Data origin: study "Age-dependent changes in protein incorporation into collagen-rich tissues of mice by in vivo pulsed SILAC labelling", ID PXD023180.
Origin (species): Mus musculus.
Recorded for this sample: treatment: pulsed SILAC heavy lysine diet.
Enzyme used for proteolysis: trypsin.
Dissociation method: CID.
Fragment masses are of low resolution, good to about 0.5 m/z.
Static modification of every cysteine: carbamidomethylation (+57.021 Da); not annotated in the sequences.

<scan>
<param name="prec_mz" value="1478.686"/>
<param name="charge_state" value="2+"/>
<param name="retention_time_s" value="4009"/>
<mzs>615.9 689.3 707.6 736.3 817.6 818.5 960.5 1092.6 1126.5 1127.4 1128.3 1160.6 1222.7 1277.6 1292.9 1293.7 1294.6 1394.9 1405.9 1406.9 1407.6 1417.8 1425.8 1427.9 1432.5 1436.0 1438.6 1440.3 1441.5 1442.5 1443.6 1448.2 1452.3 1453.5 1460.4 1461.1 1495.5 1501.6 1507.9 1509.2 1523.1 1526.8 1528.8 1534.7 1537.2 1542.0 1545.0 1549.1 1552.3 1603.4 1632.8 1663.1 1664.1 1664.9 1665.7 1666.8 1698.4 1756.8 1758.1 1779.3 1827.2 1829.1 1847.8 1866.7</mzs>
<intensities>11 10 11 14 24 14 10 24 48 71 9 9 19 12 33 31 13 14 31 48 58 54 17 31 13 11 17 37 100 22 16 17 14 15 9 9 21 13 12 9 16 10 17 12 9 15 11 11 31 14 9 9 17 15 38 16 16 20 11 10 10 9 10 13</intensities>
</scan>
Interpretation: CCAEANPPACYGTVLAEFQPLVEEPK[Label:13C(6)], probability 80%
Measured neutral mass: 2955.357 Da
Ion assignments: 689.3 = b6-NH3 | 817.6 = y7 | 818.5 = y7 isotope | 1092.6 = y9 | 1126.5 = y20++ | 1277.6 = b11-NH3 | 1292.9 = y11 | 1405.9 = y12 | 1534.7 = b14-NH3 | 1663.1 = y15 | 1847.8 = b17-NH3